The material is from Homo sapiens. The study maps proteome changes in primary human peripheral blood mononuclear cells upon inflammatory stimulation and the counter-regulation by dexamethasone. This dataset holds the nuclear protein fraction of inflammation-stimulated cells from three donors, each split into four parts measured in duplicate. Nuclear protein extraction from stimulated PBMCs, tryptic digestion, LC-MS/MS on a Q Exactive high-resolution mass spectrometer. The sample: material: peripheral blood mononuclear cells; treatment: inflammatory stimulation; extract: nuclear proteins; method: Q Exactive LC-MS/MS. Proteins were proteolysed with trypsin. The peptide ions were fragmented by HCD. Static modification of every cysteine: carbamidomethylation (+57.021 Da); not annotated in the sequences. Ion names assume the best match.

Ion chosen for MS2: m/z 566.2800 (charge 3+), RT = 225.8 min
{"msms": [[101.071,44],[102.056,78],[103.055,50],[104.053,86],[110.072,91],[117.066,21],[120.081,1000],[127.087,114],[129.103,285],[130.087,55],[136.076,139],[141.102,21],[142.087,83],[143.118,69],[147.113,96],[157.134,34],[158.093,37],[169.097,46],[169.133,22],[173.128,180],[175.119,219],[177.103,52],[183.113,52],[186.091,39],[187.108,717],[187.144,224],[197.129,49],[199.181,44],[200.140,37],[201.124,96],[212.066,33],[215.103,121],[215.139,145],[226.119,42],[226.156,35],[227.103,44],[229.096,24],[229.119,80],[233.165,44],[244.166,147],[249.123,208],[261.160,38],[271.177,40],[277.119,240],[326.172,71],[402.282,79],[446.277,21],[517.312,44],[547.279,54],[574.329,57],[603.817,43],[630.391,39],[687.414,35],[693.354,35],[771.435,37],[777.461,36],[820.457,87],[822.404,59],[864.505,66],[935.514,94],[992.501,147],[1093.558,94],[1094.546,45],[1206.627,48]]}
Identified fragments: 147.113 y1, 244.166 y2, 820.457 y6, 992.501 y8, 1093.558 y9, 547.279 y9++, 1206.627 y10, 603.817 y10++, 215.103 b2, 129.103 y1-H2O, 130.087 y1-NH3, 226.156 y2-H2O, 187.108 a2, 187.144 int LT-CO, 197.129 int LT-H2O, 215.139 int LT, 249.123 int FE-CO, 277.119 int FE, 102.056 immonium E, 120.081 immonium F
Proposed sequence: DVFELTGDFCRLPK, very strong
Mods: only the fixed ones | Theoretical neutral mass: 1695.8290 Da | Precursor error: -6.4 ppm | Share of listed intensity explained: 59% | Backbone bonds with an ion: 7 of 13 | Measured neutral mass: 1695.818 Da | Order taken from the database: D1-V2, F3-E4, G7-D8, F9-L12